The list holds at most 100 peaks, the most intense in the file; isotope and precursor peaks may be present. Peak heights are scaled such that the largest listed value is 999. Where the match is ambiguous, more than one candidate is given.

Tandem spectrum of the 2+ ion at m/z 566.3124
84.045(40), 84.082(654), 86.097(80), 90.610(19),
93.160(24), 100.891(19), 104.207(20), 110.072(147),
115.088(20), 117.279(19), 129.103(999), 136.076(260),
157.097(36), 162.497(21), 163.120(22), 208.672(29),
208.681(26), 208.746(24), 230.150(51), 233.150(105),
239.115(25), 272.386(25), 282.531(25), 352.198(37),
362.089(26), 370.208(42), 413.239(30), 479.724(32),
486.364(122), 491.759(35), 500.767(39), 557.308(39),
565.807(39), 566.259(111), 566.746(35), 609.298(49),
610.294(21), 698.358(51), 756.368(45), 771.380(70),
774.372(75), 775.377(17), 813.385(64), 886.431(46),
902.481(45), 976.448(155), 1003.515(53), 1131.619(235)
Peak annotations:
y(2) 233.150
y(3) 370.208
y(6) 774.372
y(7) 902.481
y(8) 1003.515
b(2) 230.150
b(8)++ 500.767
y(3)-H2O 352.198
y(5)-H2O 609.298
y(5)-NH3 610.294
y(6)-H2O 756.368
b(8)-H2O++ 491.759
parent-H2O++ 557.308
parent 1131.619
imm(E-H2O) 84.045
imm(K-NH3) 84.082
imm(L/I) 86.097
imm(H) 110.072
y(6) isotope 775.377
Peptide: KTKFEQHTI (0.99)
Mods: none
Elemental formula: C51H82N14O15
Calculated mass: 1130.6084 Da
Precursor error: +1.6 ppm
Intensity explained: 43%
Bonds covered: 6 of 8
From protein: Mitofusin-1 (MFN1, Q8IWA4)
Location: 334-342
Observed mass: 1130.610 Da
Residues the ladder does not order: F4-Q6

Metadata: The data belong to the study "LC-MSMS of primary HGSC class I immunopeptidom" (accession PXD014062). Species: Homo sapiens. The sample: material: ovarian tumor tissue; clinical group: high-grade serous ovarian carcinoma; extract: MHC class I immunoprecipitated peptides (W6/32). The peptides were analyzed without enzymatic digestion. The mass spectrometer was Q Exactive HF.